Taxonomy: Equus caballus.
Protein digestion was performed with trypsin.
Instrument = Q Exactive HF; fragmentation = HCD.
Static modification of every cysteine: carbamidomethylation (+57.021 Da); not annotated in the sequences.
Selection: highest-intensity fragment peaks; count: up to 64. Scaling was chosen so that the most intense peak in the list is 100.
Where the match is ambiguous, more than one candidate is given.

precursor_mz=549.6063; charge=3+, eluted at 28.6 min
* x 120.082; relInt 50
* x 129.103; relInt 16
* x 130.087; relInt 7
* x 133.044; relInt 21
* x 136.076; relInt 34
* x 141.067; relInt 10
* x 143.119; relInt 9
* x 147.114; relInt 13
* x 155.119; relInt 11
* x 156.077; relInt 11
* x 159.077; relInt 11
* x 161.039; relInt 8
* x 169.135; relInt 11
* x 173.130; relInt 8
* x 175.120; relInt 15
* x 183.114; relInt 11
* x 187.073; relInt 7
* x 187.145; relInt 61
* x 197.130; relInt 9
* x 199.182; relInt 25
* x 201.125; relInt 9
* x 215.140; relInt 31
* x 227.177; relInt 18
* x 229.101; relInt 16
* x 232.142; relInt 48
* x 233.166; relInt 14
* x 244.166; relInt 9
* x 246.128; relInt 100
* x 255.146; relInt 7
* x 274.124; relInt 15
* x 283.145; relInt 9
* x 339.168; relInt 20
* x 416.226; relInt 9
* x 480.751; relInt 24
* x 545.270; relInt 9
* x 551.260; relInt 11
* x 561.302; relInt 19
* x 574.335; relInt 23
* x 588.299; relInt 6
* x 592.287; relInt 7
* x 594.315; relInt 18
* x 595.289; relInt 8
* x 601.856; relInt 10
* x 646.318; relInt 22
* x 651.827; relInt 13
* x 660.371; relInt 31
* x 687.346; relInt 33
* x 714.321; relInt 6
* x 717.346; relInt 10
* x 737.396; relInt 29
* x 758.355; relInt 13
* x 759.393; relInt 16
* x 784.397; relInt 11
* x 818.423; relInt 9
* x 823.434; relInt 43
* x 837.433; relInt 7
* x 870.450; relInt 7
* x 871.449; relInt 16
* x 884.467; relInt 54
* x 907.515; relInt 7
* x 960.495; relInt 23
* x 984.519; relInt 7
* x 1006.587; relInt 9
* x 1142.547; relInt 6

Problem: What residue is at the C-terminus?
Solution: Arginine, i.e. R.

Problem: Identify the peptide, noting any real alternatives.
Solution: CLAN[+0.9840]GGIHYVTLDGR
Reliability: 0.99

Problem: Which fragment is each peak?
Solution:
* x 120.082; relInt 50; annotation unassigned
* x 129.103; relInt 16; annotation unassigned
* x 130.087; relInt 7; annotation unassigned
* x 133.044; relInt 21; annotation a(1)
* x 136.076; relInt 34; annotation Imm-Y
* x 141.067; relInt 10; annotation unassigned
* x 143.119; relInt 9; annotation unassigned
* x 147.114; relInt 13; annotation unassigned
* x 155.119; relInt 11; annotation unassigned
* x 156.077; relInt 11; annotation unassigned
* x 159.077; relInt 11; annotation unassigned
* x 161.039; relInt 8; annotation unassigned
* x 169.135; relInt 11; annotation unassigned
* x 173.130; relInt 8; annotation unassigned
* x 175.120; relInt 15; annotation y(1)
* x 183.114; relInt 11; annotation unassigned
* x 187.073; relInt 7; annotation unassigned
* x 187.145; relInt 61; annotation unassigned
* x 197.130; relInt 9; annotation unassigned
* x 199.182; relInt 25; annotation unassigned
* x 201.125; relInt 9; annotation unassigned
* x 215.140; relInt 31; annotation unassigned
* x 227.177; relInt 18; annotation unassigned
* x 229.101; relInt 16; annotation unassigned
* x 232.142; relInt 48; annotation y(2)
* x 233.166; relInt 14; annotation unassigned
* x 244.166; relInt 9; annotation unassigned
* x 246.128; relInt 100; annotation a(2)
* x 255.146; relInt 7; annotation unassigned
* x 274.124; relInt 15; annotation b(2)
* x 283.145; relInt 9; annotation unassigned
* x 339.168; relInt 20; annotation unassigned
* x 416.226; relInt 9; annotation unassigned
* x 480.751; relInt 24; annotation y(8)^2
* x 545.270; relInt 9; annotation unassigned
* x 551.260; relInt 11; annotation unassigned
* x 561.302; relInt 19; annotation y(5)
* x 574.335; relInt 23; annotation unassigned
* x 588.299; relInt 6; annotation unassigned
* x 592.287; relInt 7; annotation unassigned
* x 594.315; relInt 18; annotation y(11)^2
* x 595.289; relInt 8; annotation unassigned
* x 601.856; relInt 10; annotation unassigned
* x 646.318; relInt 22; annotation unassigned
* x 651.827; relInt 13; annotation y(12)^2
* x 660.371; relInt 31; annotation y(6)
* x 687.346; relInt 33; annotation y(13)^2
* x 714.321; relInt 6; annotation unassigned
* x 717.346; relInt 10; annotation unassigned
* x 737.396; relInt 29; annotation unassigned
* x 758.355; relInt 13; annotation unassigned
* x 759.393; relInt 16; annotation unassigned
* x 784.397; relInt 11; annotation unassigned
* x 818.423; relInt 9; annotation unassigned
* x 823.434; relInt 43; annotation y(7)
* x 837.433; relInt 7; annotation unassigned
* x 870.450; relInt 7; annotation unassigned
* x 871.449; relInt 16; annotation unassigned
* x 884.467; relInt 54; annotation unassigned
* x 907.515; relInt 7; annotation unassigned
* x 960.495; relInt 23; annotation y(8)
* x 984.519; relInt 7; annotation unassigned
* x 1006.587; relInt 9; annotation unassigned
* x 1142.547; relInt 6; annotation unassigned

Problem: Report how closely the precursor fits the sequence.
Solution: Error in ppm: +5.4 (calculated m/z 549.6034).

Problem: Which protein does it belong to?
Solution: Fc gamma binding protein (FCGBP, A0A3Q2I7S8), residues 2153 to 2167.

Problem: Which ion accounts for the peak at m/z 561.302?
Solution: m/z: 561.302 | Ion: y(5) | Description: the last 5 residues (TLDGR), charge 1+